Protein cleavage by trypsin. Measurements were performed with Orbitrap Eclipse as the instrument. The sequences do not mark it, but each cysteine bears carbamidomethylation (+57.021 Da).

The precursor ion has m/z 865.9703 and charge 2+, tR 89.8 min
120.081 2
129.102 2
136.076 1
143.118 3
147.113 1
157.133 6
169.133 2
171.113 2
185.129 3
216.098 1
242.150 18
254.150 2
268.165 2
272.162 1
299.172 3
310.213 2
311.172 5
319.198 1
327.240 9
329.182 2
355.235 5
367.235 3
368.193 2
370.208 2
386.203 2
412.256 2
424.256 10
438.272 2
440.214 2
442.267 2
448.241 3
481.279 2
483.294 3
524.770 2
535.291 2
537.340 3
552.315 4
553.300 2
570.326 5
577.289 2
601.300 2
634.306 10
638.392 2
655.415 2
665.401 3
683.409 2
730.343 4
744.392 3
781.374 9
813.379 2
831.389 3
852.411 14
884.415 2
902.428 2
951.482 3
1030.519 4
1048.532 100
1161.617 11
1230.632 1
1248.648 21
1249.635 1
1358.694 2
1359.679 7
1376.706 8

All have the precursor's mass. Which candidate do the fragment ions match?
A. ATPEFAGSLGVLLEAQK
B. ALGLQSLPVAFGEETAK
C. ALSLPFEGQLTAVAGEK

B, that is, ALGLQSLPVAFGEETAK.

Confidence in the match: 99%
Assigned peaks:
120.081: imm. F
129.102: y1-H2O
143.118: LG-CO internal
147.113: y1
157.133: a2
171.113: LG internal
185.129: b2
216.098: QS internal
242.150: b3
268.165: PVA internal
299.172: GLQ internal
310.213: LPV internal
311.172: LQS-H2O internal
319.198: y3
327.240: a4
329.182: LQS internal
355.235: b4
386.203: GLQS internal
412.256: LGLQ internal
442.267: LQSL internal
448.241: y4
483.294: b5
524.770: y10++
552.315: b6-H2O
553.300: b6-NH3
570.326: b6
577.289: y5
601.300: PVAFGE internal
634.306: y6
655.415: a7
665.401: b7-H2O
683.409: b7
781.374: y7
852.411: y8
951.482: y9
1030.519: y10-H2O
1048.532: y10
1161.617: y11
1230.632: y12-H2O
1248.648: y12
1358.694: y13-H2O
1359.679: y13-NH3
1376.706: y13